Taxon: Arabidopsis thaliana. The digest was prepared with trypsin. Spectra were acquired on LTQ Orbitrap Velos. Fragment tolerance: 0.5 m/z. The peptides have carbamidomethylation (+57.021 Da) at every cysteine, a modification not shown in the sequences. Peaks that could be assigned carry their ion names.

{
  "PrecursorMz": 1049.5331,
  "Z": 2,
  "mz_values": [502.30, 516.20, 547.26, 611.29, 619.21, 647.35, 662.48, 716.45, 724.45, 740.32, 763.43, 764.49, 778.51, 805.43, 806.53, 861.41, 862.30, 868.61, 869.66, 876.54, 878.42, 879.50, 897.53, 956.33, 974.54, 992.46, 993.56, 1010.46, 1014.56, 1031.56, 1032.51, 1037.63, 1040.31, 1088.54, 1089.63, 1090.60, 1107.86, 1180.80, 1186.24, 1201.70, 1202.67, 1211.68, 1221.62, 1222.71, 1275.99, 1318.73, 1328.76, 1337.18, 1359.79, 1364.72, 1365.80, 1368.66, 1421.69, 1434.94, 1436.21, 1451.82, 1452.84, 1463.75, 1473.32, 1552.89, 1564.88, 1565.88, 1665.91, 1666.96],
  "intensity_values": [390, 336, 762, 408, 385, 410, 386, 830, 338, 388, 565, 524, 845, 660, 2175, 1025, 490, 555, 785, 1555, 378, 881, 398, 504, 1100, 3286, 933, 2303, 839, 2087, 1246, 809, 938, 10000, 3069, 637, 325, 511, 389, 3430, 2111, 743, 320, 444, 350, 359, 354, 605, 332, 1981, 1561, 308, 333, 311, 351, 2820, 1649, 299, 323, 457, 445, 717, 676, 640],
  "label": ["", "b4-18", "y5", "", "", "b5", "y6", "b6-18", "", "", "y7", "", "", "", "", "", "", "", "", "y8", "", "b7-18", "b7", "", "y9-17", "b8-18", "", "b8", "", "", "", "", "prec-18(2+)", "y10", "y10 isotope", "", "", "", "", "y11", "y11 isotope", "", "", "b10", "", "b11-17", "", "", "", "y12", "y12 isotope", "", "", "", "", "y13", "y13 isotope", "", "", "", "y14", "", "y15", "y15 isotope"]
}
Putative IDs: {"(+27.99)-KFETLSYLPDLTDSELAK": 0.65, "K(+27.99)FETLSYLPDLTDSELAK": 0.15, "KFET(+27.99)LSYLPDLTDSELAK": 0.05}
Localization is not certain.